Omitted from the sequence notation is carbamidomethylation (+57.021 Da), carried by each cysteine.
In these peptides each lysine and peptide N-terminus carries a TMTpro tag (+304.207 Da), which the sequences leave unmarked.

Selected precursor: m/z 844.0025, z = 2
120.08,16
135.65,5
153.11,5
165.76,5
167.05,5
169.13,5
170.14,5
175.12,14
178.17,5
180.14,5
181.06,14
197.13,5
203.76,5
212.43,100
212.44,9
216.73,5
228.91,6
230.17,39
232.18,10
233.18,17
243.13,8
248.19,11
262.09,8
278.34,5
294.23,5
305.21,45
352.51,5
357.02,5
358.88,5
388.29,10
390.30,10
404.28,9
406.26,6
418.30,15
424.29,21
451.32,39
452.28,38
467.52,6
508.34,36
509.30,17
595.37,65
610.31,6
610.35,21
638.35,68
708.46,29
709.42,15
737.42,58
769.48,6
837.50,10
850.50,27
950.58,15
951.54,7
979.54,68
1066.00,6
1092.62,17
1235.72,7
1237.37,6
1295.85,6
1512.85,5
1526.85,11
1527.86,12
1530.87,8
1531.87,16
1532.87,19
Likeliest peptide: FGEVLEISGK
Confidence: 0.99
Also possible: none
PTMs: only the fixed ones
Elemental formula: C65[13C]14H129N13[15N]4O22
Calculated mass: 1685.9849 Da
Precursor mass error: +3.3 ppm
Explained intensity: 57%
Bonds covered: 9 of 9
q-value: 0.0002
Protein match: Phosducin-like protein 3 (Pdcl3, Q4KLJ8)
Position in protein: 92-101
Neutral mass: 1685.990 Da
Stretches of unproven order: none
Explained peaks: immonium F = 120.08, int LE = 243.13, intact tag = 305.21, a1 = 424.29, y1 = 451.32, b1 = 452.28, y2 = 508.34, b2 = 509.30, y3 = 595.37, a3 = 610.35, b3 = 638.35, y4 = 708.46, a4 = 709.42, b4 = 737.42, y5 = 837.50, b5 = 850.50, y6 = 950.58, a6 = 951.54, b6 = 979.54, b7 = 1092.62, y9 = 1235.72

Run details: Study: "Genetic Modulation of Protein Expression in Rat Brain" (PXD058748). Material from Rattus norvegicus was analysed. Conditions of this sample: material: whole brain. Digested with trypsin. Spectra from Orbitrap Fusion, fragmentation method HCD.